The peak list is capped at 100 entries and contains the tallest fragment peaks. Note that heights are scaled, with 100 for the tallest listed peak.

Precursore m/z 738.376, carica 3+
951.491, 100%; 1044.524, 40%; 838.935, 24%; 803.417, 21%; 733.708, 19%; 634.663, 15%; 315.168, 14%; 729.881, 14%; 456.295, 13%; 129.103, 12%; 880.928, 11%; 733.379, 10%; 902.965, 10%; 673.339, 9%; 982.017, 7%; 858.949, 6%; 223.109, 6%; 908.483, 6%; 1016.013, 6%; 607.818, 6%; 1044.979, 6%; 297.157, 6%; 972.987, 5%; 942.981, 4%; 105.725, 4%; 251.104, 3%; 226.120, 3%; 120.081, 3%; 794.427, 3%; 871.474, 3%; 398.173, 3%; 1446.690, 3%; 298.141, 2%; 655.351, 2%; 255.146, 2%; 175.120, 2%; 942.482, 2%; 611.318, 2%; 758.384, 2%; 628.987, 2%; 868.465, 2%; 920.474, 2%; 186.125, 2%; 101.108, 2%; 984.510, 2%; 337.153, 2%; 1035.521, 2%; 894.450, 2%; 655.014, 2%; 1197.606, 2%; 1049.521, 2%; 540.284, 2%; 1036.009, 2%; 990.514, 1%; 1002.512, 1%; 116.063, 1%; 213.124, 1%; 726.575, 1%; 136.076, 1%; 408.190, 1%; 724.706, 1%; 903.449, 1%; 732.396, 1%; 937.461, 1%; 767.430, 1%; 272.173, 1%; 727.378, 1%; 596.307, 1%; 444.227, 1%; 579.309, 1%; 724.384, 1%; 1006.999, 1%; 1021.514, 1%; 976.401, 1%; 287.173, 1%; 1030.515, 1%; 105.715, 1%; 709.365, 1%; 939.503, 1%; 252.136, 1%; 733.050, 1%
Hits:
1. SYFVEANRQKGMTGENLLR	very likely
Theoretical neutral mass: 2212.1059 Da | Explained intensity: 10% | Protein match: Small ribosomal subunit protein uS4 (rpsD, A0A8S0XVB0) | Residues: 77-95 | Organism: Acididesulfobacillus acetoxydans | Order taken from the database: A6-K10, G11-L18
Marked peaks: 982.017 = y17^2 | 858.949 = y15^2 | 223.109 = a2 | 908.483 = y16^2 | 251.104 = b2 | 120.081 = imm F | 794.427 = y14^2 | 398.173 = b3 | 655.351 = y17^3 13C | 175.120 = y1 | 101.108 = imm K | 655.014 = y17^3 | 990.514 = y9 | 136.076 = imm Y | 709.365 = y18^3

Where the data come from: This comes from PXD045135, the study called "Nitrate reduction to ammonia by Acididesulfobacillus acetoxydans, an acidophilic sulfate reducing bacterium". The specimen is from Acididesulfobacillus acetoxydans. Sample conditions: strain: DSM 29876; material: cells; medium: anoxic basal medium with glycerol and yeast extract; time: mid-exponential phase; treatment: sulfate as electron acceptor (20 mM sulfate). The sample was digested using trypsin. Instrument = Orbitrap Exploris 480; fragmentation = HCD.